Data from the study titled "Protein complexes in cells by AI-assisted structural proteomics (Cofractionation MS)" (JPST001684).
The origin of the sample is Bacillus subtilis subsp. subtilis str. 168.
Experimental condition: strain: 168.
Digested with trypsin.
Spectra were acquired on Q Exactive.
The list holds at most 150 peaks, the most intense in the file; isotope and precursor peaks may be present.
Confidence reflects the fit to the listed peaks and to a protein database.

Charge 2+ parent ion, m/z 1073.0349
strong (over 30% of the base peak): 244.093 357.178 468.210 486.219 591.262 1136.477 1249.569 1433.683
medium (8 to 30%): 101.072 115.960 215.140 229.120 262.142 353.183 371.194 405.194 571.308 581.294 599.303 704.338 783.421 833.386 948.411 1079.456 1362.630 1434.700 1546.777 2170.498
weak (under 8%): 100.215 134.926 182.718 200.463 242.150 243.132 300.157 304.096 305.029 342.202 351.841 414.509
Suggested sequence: ELQDIIAILGMDELGEE(+14.02)DK [likely, 75%] or ELQDIIAILGMDELGE(+14.02)EDK [unlikely, 10%] or ELQDIIAILGMDELGEED(+14.02)K [unlikely, 5%]
Localization is not certain.
Source protein: ATP synthase subunit beta (atpD, P37809) | Protein positions: 379-397 | Protein's organism: Bacillus subtilis
Fragment ions for the first candidate:
Q immonium	101.072
a2+	215.140
internal DI	229.120
internal LQ	242.150
b2+	243.132
internal QD	244.093
y2+	262.142
internal ELG	300.157
internal GMD	304.096
internal DII	342.202
b3-H2O+	353.183
internal LQD	357.178
b3+	371.194
y3+	405.194
b4-H2O+	468.210
b4+	486.219
a5+	571.308
b5-H2O+	581.294
y5+	591.262
b5+	599.303
y6+	704.338
b7+	783.421
y7+	833.386
y8+	948.411
y9+	1079.456
y10+	1136.477
y11+	1249.569
y12+	1362.630
y13+	1433.683
y14+	1546.777